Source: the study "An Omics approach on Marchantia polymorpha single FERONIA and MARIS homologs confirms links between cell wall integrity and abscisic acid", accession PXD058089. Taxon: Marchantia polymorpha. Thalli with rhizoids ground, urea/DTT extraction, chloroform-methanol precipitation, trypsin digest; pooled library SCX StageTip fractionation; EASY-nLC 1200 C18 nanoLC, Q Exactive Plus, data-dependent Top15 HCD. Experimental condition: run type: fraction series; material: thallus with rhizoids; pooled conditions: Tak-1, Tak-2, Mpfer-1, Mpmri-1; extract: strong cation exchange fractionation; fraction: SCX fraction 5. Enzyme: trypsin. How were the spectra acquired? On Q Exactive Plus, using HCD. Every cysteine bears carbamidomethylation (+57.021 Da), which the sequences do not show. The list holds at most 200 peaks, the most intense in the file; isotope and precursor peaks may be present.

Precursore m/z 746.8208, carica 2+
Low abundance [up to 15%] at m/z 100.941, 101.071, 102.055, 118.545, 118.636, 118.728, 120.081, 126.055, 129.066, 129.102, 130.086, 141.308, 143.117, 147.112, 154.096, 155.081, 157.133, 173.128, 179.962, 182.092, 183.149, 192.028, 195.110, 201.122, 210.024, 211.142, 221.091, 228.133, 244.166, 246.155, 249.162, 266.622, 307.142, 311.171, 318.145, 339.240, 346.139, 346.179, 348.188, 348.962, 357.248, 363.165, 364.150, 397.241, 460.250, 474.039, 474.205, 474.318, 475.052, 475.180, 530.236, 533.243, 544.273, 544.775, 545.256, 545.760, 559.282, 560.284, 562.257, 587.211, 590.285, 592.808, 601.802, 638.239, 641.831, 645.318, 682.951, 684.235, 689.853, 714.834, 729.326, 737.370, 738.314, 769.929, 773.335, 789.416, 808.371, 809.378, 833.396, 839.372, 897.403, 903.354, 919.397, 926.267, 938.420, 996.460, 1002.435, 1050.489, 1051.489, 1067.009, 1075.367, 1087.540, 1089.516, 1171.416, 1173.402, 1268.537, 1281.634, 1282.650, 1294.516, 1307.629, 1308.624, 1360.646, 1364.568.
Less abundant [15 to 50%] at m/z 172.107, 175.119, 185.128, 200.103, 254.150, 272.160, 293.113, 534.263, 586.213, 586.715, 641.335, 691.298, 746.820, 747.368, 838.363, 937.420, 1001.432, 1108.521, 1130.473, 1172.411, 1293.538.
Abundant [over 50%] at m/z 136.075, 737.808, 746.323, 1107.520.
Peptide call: QAYEYFESEGNR
Certainty: 0.99
Molecular formula: C65H89N17O24 | Precursor error: +0.3 ppm | Bond coverage: 9 of 11
Identified fragments:
mz,ion
101.07,a1
102.06,imm E
120.08,imm F
136.08,imm Y
172.11,a2
175.12,y1
182.09,b2-H2O
200.10,b2
346.14,b3-NH3
346.18,y3
363.17,b3
364.15,internal AYE
475.18,b4-NH3
562.26,y5
638.24,b5-NH3
691.30,y6
737.81,precursor-H2O++
738.31,precursor-H2O++ 13C
746.82,precursor++
838.36,y7
839.37,y7 13C
1001.43,y8
1002.44,y8 13C
1130.47,y9
1293.54,y10
1364.57,y11